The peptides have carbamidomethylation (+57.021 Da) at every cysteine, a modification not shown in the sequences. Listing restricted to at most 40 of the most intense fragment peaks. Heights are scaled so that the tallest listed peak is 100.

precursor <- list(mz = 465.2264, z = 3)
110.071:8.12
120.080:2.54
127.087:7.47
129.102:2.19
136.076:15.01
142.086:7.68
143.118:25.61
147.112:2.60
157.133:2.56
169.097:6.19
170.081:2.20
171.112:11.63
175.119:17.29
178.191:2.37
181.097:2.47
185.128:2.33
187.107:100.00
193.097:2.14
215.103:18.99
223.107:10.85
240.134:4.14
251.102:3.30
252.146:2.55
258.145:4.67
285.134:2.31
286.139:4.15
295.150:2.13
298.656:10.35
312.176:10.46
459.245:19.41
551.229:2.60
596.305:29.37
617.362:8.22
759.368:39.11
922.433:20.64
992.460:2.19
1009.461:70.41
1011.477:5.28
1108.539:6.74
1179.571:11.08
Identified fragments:
- a2, 187.11
- y7, 1009.46
- y5, 759.37
- y4, 596.31
- internal VA-CO, 143.12
- y6, 922.43
- y3, 459.25
- b2, 215.10
- y1, 175.12
- Y immonium, 136.08
- internal VA, 171.11
- y9, 1179.57
- internal SY-CO, 223.11
- y2, 312.18
- y4^2, 298.66
- H immonium, 110.07
- y8, 1108.54
- a3, 258.15
- b3, 286.14
- internal SY, 251.10
- F immonium, 120.08
- internal HF, 285.13
- y2-NH3, 295.15
First choice: DVAVSYYHFHR (99%)
Chemical formula: C65H88N18O17 | Calculated mass: 1392.6575 Da | Precursor error: -0.1 ppm | Explained intensity: 87% | Cleavages seen: 9 of 10 | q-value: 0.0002 | Precursor neutral mass: 1392.657 Da

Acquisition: Conditions of this sample: material: cells. Protease: trypsin. The mass spectrometer was Orbitrap Fusion Lumos.